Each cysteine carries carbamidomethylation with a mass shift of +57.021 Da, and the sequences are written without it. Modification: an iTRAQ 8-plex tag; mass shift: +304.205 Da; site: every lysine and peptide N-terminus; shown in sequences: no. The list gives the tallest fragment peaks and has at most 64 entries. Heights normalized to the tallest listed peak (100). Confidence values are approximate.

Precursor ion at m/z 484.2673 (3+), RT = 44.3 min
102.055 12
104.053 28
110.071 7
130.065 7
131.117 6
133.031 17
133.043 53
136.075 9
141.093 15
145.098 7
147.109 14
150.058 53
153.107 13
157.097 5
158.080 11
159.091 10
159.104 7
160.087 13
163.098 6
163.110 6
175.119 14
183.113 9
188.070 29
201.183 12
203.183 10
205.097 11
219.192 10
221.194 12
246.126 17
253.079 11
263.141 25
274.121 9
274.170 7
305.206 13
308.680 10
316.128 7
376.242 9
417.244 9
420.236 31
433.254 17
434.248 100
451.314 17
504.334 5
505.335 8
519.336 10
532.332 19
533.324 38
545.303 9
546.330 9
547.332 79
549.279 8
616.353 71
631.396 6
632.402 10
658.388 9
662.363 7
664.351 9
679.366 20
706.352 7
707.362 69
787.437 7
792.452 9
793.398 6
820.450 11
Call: DLMELQLER [highly likely, 90%]
Modified residues: only the fixed ones; Chemical formula: C55[13C]7H107N16[15N]O20S; Calculated mass: 1449.7804 Da; Mass error: -0.2 ppm; Matched intensity: 15%; Cleavages seen: 7 of 8; Order not shown by the fragments: L7-E8
Assignments:
  175.119 y1
  417.244 y3
  545.303 y4
  658.388 y5
  787.437 y6
  420.236 b1
  533.324 b2
  793.398 b4
  505.335 a2
  102.055 immonium E
  104.053 immonium M

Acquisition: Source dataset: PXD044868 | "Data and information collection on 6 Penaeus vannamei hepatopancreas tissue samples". The sample derives from Penaeus vannamei. Proteolysis was carried out with trypsin. Instrument used: Q Exactive HF.